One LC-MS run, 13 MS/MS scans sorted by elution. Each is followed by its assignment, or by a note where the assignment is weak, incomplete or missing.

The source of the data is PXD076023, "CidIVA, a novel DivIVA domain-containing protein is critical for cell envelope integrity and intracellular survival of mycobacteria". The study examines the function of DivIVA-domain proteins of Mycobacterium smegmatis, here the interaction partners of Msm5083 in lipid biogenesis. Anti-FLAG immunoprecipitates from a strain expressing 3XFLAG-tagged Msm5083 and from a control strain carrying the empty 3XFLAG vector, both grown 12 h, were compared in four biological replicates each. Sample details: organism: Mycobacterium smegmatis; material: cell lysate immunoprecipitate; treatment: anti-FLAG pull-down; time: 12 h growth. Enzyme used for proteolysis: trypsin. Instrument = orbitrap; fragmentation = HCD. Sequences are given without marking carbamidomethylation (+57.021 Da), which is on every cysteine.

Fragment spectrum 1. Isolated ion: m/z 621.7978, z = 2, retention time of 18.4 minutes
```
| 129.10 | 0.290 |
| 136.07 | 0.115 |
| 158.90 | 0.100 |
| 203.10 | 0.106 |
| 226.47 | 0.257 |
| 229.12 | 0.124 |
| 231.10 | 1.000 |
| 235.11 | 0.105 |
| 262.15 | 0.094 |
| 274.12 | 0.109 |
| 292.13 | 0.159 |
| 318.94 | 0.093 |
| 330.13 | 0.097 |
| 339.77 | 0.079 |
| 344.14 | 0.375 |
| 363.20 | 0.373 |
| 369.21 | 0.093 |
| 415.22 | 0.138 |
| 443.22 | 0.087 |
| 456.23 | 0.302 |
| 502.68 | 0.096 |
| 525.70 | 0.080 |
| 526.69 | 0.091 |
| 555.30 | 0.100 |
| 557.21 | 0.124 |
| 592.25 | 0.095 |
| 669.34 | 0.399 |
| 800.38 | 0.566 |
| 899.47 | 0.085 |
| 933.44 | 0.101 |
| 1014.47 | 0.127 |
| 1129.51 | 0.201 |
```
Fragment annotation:
  369.21 y3
  456.23 y4
  555.30 y5
  669.34 y6
  800.38 y7
  1014.47 y9
  1129.51 y10
  229.12 b2
  344.14 b3
  443.22 b4
  415.22 a4
  330.13 int(DDV)
Putative peptide: IDDVMNVSGHR
How sure: 99%
Other possibilities: none close
Chemical formula: C50H83N17O18S
Precursor error: -1.0 ppm
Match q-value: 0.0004
Neutral mass: 1241.581 Da

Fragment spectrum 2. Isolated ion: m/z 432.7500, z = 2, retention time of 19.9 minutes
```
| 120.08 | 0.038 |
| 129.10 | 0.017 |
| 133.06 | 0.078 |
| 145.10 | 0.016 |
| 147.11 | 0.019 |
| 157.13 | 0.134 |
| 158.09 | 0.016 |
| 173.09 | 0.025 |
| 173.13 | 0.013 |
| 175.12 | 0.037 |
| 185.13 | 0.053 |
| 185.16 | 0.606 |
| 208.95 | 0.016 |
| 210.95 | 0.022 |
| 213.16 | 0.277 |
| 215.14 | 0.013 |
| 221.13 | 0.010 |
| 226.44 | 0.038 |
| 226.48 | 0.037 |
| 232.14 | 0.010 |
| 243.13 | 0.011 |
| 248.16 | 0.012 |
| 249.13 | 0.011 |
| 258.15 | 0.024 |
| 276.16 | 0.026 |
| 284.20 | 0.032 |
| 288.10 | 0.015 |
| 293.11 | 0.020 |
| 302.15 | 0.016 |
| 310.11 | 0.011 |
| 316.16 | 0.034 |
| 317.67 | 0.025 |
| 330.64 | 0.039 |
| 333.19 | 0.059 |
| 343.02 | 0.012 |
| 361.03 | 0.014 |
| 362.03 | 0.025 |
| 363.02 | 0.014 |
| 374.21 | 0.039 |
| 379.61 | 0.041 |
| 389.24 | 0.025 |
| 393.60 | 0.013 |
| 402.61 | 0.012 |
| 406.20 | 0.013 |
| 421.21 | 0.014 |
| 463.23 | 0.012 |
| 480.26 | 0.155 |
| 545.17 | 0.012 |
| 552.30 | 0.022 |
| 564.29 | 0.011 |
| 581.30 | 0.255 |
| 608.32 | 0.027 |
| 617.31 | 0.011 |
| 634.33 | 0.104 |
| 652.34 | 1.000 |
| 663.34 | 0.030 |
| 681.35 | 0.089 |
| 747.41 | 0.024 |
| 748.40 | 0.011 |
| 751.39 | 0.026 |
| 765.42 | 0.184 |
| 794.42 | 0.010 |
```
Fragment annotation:
  175.12 y1
  232.14 y2
  333.19 y3
  480.26 y4
  581.30 y5
  652.34 y6
  765.42 y7
  213.16 b2
  284.20 b3
  158.09 y1-NH3
  316.16 y3-NH3
  463.23 y4-NH3
  634.33 y6-H2O
  317.67 y6-H2O++
  747.41 y7-H2O
  748.40 y7-NH3
  374.21 y7-H2O++
  185.16 a2
  145.10 int(AT-CO)
  157.13 int(LA-CO)
  173.09 int(AT)
  185.13 int(LA)
  221.13 int(TF-CO)
  249.13 int(TF)
  421.21 int(ATFT)
  120.08 imm F
Putative peptide: VLATFTGR
How sure: 99%
Other possibilities: none close
Chemical formula: C39H65N11O11
Precursor error: -1.2 ppm
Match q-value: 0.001
Neutral mass: 863.485 Da

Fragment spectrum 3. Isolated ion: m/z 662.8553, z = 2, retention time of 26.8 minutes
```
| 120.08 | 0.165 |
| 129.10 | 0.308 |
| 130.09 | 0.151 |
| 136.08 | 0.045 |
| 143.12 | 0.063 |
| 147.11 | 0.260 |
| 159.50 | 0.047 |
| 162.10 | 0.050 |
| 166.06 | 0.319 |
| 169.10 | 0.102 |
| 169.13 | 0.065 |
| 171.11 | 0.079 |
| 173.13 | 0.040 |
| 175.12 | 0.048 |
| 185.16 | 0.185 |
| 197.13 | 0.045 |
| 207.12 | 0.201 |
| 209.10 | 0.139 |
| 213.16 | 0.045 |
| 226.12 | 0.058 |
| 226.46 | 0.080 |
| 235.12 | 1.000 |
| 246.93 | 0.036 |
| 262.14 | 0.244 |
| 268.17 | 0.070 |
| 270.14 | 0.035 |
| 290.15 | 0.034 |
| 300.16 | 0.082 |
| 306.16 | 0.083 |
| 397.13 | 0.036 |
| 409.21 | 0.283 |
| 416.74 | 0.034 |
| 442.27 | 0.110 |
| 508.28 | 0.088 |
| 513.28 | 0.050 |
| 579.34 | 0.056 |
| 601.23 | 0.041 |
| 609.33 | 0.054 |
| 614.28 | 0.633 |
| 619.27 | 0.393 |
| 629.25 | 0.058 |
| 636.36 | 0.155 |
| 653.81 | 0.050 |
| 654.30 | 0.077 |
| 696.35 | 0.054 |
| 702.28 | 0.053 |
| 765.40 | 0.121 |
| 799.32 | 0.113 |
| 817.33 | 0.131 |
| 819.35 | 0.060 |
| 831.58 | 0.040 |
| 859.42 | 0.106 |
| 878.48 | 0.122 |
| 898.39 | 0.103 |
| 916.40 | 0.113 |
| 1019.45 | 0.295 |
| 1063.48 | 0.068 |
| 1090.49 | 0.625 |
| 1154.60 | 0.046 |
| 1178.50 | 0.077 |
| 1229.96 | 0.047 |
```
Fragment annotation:
  175.12 y1
  442.27 y4
  579.34 y5
  636.36 y6
  765.40 y7
  878.48 y8
  513.28 y9++
  1154.60 y10
  171.11 b2
  300.16 b3
  143.12 a2
  120.08 imm F
Putative peptide: VAEFLEGHPAVR
How sure: 90%
Other possibilities: none close
Chemical formula: C60H93N17O17
Precursor error: +1.9 ppm
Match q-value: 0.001
Neutral mass: 1323.696 Da

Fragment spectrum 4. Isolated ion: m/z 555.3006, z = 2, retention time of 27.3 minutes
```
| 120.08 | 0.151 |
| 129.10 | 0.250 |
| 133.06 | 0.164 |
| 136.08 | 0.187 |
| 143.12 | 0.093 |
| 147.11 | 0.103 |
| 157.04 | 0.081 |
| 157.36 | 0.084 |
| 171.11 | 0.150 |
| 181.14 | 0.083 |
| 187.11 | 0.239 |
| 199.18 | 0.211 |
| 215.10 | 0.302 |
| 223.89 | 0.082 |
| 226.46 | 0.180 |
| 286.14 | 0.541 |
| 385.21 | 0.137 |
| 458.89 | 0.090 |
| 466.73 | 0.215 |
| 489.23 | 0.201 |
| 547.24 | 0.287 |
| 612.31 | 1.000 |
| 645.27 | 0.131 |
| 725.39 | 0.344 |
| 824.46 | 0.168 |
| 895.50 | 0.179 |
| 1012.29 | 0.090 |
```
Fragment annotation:
  612.31 y5
  725.39 y6
  824.46 y7
  895.50 y8
  215.10 b2
  286.14 b3
  385.21 b4
  187.11 a2
  143.12 int(VA-CO)
  171.11 int(VA)
Putative peptide: DVAVLPENPR
How sure: 90%
Other possibilities: none close
Chemical formula: C48H80N14O16
Precursor error: -0.9 ppm
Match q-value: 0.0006
Neutral mass: 1108.587 Da

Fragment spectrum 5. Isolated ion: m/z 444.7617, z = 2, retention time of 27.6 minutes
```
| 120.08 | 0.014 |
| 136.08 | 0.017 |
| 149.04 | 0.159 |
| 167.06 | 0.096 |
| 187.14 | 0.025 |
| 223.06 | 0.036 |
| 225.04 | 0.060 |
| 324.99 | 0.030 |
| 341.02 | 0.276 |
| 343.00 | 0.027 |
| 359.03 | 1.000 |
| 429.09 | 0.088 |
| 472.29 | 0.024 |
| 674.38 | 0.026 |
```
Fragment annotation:
  674.38 y6
  187.14 a2
Putative peptide: TLDVTAIR
How sure: 60%
Other possibilities: something unlisted (confidence 40%)
Neutral mass: 887.509 Da

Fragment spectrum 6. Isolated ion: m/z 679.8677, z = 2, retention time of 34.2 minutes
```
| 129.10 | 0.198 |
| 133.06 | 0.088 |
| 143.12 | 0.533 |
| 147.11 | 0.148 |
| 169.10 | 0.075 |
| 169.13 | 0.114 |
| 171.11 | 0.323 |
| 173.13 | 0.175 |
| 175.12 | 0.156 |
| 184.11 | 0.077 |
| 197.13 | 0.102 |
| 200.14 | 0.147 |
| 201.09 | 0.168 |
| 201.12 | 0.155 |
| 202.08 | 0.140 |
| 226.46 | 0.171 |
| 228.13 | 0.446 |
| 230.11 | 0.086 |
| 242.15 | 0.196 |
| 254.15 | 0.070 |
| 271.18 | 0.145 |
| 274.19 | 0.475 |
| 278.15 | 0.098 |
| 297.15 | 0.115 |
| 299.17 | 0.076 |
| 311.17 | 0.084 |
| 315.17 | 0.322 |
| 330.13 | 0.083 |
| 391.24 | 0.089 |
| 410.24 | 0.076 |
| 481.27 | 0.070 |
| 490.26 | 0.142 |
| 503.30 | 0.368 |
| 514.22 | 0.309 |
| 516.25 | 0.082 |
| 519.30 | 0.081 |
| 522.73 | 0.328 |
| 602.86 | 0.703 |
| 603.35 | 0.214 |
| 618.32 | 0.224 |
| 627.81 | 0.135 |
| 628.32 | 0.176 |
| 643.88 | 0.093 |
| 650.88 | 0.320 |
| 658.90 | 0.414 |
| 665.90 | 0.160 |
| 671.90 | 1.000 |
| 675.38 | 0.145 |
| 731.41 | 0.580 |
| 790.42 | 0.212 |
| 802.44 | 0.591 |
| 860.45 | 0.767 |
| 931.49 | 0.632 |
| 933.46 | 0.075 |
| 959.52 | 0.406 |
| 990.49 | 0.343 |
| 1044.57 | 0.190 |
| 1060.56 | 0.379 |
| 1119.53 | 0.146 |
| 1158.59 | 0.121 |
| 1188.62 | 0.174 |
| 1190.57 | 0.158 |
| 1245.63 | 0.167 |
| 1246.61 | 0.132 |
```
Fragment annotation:
  175.12 y1
  274.19 y2
  503.30 y5
  618.32 y6
  731.41 y7
  860.45 y8
  959.52 y9
  1060.56 y10
  1188.62 y12
  171.11 b2
  228.13 b3
  299.17 b4
  628.32 b7
  481.27 b6-H2O
  143.12 a2
  200.14 a3
  271.18 a4
  230.11 int(GAT)
  242.15 int(LGA)
Putative peptide: GLGATVELDGATVR
How sure: 99%
Other possibilities: none close
Chemical formula: C57H99N17O21
Precursor error: +0.5 ppm
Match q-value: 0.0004
Neutral mass: 1357.721 Da

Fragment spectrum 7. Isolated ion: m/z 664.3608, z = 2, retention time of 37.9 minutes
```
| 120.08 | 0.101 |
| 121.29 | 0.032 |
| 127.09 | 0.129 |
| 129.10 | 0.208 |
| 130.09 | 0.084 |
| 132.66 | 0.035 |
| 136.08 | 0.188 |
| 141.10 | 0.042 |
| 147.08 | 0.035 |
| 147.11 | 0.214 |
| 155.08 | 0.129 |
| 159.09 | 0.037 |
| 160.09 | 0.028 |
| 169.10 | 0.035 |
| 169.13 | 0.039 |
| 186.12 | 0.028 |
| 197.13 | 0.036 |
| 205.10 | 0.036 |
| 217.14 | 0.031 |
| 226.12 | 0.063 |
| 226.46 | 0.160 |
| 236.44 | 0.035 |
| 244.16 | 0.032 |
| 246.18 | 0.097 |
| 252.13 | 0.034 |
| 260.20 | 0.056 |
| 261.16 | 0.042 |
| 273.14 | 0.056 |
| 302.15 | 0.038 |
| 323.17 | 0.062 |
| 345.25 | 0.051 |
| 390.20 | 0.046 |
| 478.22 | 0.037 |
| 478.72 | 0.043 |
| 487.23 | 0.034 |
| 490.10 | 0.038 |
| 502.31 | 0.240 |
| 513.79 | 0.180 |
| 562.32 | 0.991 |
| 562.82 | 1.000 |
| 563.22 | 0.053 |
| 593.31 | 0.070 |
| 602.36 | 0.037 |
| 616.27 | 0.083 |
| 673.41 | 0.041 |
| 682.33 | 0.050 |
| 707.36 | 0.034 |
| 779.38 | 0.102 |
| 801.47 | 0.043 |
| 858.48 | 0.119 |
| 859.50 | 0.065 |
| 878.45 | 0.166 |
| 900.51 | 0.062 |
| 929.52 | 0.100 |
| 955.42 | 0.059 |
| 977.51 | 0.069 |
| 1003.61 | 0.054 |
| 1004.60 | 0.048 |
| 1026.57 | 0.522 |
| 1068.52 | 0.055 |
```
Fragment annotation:
  147.11 y1
  246.18 y2
  345.25 y3
  602.36 y5
  673.41 y6
  801.47 y7
  858.48 y8
  929.52 y9
  1026.57 y10
  513.79 y10++
  562.32 y11++
  205.10 b2
  302.15 b3
  129.10 y1-H2O
  130.09 y1-NH3
  779.38 b9-H2O
  127.09 int(GP-CO)
  141.10 int(PA-CO)
  155.08 int(GP)
  169.10 int(PA)
  226.12 int(PAG)
  252.13 int(GPP)
  323.17 int(GPPA)
  120.08 imm F
  159.09 imm W
  562.82 y11++ M+1
Putative peptide: FGPPAGQAAWVVK
How sure: 99%
Other possibilities: none close
Chemical formula: C64H94N16O15
Precursor error: -1.1 ppm
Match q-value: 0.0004
Neutral mass: 1326.707 Da

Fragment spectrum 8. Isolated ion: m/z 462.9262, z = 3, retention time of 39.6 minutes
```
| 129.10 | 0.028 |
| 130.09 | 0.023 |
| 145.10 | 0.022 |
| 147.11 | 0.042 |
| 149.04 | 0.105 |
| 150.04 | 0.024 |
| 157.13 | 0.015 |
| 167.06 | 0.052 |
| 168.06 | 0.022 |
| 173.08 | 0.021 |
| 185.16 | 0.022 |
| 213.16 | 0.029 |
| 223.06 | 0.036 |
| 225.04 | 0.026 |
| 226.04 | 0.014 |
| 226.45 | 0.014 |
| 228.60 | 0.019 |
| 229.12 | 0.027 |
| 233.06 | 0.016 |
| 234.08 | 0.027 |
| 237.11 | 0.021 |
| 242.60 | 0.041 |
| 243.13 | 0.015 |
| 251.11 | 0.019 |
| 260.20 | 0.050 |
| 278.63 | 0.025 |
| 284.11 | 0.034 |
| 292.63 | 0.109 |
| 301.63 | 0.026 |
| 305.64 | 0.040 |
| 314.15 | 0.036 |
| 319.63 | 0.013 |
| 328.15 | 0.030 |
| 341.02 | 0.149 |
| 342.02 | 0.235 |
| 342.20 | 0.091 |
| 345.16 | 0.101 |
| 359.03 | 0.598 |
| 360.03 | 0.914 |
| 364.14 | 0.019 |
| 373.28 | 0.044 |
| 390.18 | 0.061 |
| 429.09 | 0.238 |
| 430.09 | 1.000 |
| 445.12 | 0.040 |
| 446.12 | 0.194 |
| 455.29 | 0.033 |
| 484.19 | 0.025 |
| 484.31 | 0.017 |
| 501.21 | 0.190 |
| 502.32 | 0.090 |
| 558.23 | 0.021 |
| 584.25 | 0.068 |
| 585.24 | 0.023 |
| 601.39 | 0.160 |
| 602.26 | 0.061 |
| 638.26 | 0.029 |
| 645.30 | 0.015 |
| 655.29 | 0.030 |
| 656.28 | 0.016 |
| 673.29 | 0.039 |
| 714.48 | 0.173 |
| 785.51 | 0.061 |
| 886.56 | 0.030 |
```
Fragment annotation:
  147.11 y1
  714.48 y6
  785.51 y7
  237.11 b4++
  602.26 b5
  301.63 b5++
  673.29 b6
  129.10 y1-H2O
  130.09 y1-NH3
  228.60 b4-NH3++
  584.25 b5-H2O
  292.63 b5-H2O++
  655.29 b6-H2O
  656.28 b6-NH3
  328.15 b6-H2O++
  645.30 a6
Putative peptide: SPCKEARAALRK
How sure: 90%
Other possibilities: none close
Chemical formula: C57H103N21O17S
Precursor error: +0.4 ppm
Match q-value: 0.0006
Neutral mass: 1385.757 Da

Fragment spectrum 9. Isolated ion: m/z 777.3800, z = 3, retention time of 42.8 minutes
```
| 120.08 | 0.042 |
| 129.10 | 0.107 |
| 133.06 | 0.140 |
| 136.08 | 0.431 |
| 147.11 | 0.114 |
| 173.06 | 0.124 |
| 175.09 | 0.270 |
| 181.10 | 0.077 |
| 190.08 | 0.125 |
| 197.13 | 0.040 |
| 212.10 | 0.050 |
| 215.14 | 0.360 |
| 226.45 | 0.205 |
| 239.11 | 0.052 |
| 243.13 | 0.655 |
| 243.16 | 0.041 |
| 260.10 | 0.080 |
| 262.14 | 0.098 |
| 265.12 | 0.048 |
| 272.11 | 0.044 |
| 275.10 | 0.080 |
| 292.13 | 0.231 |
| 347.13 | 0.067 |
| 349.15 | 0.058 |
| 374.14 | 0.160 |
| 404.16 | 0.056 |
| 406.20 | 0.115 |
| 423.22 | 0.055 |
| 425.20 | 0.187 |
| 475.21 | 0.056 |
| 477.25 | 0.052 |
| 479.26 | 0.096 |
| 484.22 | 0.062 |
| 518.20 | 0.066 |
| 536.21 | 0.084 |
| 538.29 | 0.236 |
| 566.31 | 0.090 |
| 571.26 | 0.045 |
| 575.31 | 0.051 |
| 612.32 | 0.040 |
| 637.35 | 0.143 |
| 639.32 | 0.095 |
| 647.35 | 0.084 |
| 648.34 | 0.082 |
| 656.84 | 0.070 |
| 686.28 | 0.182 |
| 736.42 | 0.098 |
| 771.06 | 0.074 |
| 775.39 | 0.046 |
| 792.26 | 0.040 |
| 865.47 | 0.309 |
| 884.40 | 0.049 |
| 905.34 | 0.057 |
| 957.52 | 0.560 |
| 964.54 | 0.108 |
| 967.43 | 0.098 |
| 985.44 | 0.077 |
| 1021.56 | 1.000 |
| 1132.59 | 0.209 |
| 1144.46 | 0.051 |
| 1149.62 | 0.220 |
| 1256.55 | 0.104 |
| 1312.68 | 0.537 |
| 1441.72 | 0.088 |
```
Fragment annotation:
  147.11 y1
  477.25 y4
  647.35 y6
  957.52 y9
  479.26 y9++
  239.11 b2
  571.26 b5
  686.28 b6
  884.40 b8
  985.44 b9
  129.10 y1-H2O
  967.43 b9-H2O
  484.22 b9-H2O++
  1256.55 b12-H2O
  120.08 imm F
Putative peptide: THGQFDPTTMGTVPNVGLMAQK
How sure: 90%
Other possibilities: none close
Chemical formula: C100H160N28O32S2
Precursor error: -0.6 ppm
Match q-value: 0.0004
Neutral mass: 2329.118 Da
Looks chimeric with: IEYQGVEVVLYDK/2 at m/z 777.91, with b2 243.13, y2 262.14, b3 406.20, y3 425.20, y4 538.29, y5 637.35, y6 736.42, y7 865.47, y8 964.54, y9 1021.56, y10 1149.62, y11 1312.68, y12 1441.72

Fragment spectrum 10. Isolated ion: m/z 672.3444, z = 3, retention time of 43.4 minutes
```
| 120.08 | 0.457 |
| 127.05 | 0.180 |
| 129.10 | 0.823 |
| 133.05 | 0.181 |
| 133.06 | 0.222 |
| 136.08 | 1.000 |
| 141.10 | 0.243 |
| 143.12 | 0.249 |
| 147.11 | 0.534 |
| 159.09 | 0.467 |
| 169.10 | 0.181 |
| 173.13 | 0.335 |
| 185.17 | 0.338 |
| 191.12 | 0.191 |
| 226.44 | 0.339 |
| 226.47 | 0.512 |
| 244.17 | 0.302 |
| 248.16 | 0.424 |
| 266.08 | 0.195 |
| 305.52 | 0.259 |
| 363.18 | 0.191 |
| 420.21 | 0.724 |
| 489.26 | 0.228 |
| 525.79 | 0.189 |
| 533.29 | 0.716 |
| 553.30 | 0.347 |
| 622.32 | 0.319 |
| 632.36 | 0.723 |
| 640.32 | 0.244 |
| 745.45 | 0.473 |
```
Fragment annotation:
  147.11 y1
  248.16 y2
  363.18 y3
  420.21 y4
  533.29 y5
  632.36 y6
  745.45 y7
  553.30 b5
  640.32 b6
  129.10 y1-H2O
  622.32 b6-H2O
Putative peptide: LPQDVSLEGDDTIVIGDTK
How sure: 99%
Other possibilities: none close
Chemical formula: C86H143N21O34
Precursor error: +0.4 ppm
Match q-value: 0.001
Neutral mass: 2014.011 Da

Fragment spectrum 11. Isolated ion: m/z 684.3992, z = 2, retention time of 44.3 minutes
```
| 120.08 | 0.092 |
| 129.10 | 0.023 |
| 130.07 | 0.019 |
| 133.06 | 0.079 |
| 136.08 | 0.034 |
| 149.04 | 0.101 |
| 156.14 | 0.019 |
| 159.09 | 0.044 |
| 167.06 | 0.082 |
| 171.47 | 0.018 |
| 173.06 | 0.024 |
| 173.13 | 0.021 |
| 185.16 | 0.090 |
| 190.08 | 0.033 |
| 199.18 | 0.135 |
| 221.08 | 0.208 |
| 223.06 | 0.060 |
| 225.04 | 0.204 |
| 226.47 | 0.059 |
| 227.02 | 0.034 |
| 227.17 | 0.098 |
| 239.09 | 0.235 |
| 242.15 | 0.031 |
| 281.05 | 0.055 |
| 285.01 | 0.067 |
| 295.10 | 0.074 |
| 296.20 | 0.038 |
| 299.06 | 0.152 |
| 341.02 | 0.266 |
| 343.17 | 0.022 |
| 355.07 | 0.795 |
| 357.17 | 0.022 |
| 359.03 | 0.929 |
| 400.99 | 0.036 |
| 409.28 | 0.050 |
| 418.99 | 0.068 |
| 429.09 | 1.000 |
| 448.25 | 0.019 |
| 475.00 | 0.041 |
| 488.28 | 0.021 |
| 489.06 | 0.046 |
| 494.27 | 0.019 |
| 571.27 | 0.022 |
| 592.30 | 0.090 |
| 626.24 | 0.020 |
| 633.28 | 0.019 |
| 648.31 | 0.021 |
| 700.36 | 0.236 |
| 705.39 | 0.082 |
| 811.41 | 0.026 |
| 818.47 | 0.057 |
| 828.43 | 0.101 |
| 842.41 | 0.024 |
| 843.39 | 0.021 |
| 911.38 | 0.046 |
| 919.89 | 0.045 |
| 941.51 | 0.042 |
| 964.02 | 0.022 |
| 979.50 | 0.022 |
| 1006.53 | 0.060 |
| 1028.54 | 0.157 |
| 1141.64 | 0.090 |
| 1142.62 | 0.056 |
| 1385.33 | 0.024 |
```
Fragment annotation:
  488.28 y4
  700.36 y6
  828.43 y7
  941.51 y8
  1028.54 y9
  227.17 b2
  409.28 b4-H2O
  199.18 a2
Putative peptide: LIISLQPDEAIR
How sure: 90%
Other possibilities: none close
Chemical formula: C61H106N16O19
Precursor error: +1.3 ppm
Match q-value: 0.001
Neutral mass: 1366.784 Da

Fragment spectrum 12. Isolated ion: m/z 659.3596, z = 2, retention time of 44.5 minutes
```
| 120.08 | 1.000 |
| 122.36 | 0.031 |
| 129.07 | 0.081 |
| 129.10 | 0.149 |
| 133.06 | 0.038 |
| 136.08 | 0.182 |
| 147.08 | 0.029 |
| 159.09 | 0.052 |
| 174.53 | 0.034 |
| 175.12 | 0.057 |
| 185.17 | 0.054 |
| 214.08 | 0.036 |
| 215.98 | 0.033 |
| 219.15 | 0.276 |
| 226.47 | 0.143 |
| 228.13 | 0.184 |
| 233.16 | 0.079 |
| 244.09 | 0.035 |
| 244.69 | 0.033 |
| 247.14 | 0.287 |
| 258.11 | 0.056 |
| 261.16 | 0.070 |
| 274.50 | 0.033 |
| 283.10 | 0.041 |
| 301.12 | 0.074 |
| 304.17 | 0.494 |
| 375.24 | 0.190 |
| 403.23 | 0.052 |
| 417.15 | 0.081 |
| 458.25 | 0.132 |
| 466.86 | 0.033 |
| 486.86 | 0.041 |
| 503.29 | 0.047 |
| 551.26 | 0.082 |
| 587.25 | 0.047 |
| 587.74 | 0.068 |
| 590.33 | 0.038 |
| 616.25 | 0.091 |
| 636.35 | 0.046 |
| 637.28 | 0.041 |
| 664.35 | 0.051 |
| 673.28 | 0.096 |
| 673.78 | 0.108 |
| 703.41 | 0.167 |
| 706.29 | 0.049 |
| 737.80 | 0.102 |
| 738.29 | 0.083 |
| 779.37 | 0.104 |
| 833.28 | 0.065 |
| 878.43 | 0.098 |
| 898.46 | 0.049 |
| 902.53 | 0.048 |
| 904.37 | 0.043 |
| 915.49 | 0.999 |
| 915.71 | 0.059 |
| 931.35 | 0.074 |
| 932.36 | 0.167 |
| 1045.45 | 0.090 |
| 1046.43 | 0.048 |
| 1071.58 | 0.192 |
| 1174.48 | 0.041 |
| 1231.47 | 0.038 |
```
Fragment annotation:
  175.12 y1
  503.29 y4
  590.33 y5
  703.41 y6
  915.49 y8
  458.25 y8++
  1071.58 y10
  247.14 b2
  304.17 b3
  403.23 b4
  898.46 y8-NH3
  219.15 a2
  375.24 a4
  120.08 imm F
Putative peptide: FVGVPDLSSLQR
How sure: 99%
Other possibilities: none close
Chemical formula: C59H96N16O18
Precursor error: -3.2 ppm
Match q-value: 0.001
Neutral mass: 1316.705 Da

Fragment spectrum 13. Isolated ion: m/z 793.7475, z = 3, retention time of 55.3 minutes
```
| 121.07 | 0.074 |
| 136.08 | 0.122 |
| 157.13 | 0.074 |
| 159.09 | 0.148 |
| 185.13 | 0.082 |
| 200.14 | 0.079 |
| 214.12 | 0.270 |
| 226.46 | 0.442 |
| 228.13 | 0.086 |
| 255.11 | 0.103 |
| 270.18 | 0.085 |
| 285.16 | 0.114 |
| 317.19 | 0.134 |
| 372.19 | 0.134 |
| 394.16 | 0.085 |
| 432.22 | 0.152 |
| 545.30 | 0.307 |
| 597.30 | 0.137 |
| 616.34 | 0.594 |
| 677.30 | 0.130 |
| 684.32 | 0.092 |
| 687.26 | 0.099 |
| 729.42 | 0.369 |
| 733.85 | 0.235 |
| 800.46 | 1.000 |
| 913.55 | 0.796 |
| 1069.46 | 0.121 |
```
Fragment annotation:
  317.19 y3
  432.22 y4
  545.30 y5
  616.34 y6
  729.42 y7
  800.46 y8
  913.55 y9
  214.12 b3
  285.16 b4
  372.19 b5
  597.30 b8
  157.13 int(LA-CO)
  185.13 int(LA)
Putative peptide: AAAASGPAGEDGLGNNLLALAIDAAR
How sure: 90%
Other possibilities: none close
Chemical formula: C100H167N31O36
Precursor error: +0.7 ppm
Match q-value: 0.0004
Neutral mass: 2378.221 Da